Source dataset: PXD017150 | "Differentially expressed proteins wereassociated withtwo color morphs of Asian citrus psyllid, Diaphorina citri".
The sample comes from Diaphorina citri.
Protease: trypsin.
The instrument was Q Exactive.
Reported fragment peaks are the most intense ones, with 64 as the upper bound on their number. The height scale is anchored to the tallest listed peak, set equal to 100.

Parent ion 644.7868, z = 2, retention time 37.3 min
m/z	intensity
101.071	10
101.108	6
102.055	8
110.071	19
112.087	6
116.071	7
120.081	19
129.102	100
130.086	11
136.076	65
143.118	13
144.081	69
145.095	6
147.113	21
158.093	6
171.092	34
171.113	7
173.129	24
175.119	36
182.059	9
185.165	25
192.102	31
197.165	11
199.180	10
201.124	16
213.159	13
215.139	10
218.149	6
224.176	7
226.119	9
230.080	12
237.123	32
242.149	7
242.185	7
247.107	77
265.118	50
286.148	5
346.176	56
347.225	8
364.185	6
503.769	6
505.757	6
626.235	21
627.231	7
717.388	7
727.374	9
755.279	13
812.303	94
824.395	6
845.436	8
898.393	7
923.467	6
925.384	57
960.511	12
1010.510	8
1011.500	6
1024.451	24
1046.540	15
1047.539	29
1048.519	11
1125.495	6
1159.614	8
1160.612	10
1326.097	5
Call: YTVLGESC(mmts)SQR
Confidence: firm, 99%
Modifications: methylthio (MMTS) blocking on C8
Molecular formula: C52H85N15O19S2
Monoisotopic mass: 1287.5588 Da
Source protein: Uncharacterized protein LOC103510798 (LOC103510798, A0A1S3D3N5)
Taxon: Diaphorina citri
Precursor neutral mass: 1287.559 Da
Stretches of unproven order: S7-Q10
Interpreted peaks: y1 +R 175.119, y5 626.235, y6 +E 755.279, y7 +G 812.303, y8 +L 925.384, y9 +V 1024.451, y10 +T 1125.495, b2 +YT 265.118, b3 +V 364.185, y1-NH3 158.093, y2-NH3 286.148, b2-H2O 247.107, b3-H2O 346.176, a2 237.123, LG-CO internal 143.118, LG internal 171.113, TV-CO internal 173.129, VL-CO internal 185.165, TV internal 201.124, VL internal 213.159, Imm-Q 101.071, Imm-E 102.055, Imm-R-NH3 112.087, Imm-Y 136.076